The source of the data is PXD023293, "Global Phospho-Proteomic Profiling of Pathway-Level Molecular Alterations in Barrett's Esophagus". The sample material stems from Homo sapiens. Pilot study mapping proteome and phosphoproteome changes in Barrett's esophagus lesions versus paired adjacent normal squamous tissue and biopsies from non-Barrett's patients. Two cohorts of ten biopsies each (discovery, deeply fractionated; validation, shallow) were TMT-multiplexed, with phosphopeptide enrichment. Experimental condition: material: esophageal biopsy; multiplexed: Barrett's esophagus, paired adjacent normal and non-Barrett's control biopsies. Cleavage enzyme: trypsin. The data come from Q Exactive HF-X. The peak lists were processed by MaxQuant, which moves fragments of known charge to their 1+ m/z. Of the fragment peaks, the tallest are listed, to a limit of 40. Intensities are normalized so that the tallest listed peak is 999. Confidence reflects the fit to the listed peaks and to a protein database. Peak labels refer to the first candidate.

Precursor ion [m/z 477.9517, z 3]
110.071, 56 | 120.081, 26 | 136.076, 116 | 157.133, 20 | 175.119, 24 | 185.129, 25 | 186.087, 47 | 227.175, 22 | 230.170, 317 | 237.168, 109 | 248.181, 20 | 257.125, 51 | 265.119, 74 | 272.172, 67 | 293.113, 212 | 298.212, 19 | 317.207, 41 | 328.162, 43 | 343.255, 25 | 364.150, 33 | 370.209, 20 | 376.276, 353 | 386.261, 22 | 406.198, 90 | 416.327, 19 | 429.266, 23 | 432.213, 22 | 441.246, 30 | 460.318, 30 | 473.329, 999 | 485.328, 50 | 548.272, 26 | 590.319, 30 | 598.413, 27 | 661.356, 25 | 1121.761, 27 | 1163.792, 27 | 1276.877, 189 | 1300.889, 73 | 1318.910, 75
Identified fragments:
y1 376.276
y2 473.329
y2++ 237.168
b2 293.113
b3 406.198
b5 590.319
b6 661.356
a2 265.119
int. LA-CO 157.133
int. LA 185.129
int. AN 186.087
int. IL 227.175
int. AAN 257.125
int. ILA 298.212
int. AANA 328.162
int. LAAN 370.209
imm(Y) 136.076
intact tag 230.170
Top hit: YEILAANAIPK(tmt) (0.99)
Calculated mass: 1430.8336 Da | Precursor mass error: -0.2 ppm | Intensity explained: 73% | Cleavages seen: 6 of 10 | From protein: Myosin-11 (MYH11, P35749) | Position in protein: 728-738 | Protein's organism: Homo sapiens | Measured neutral mass: 1430.833 Da | Residues whose order the peaks leave open: Y1-E2, L4-A5, N7-I9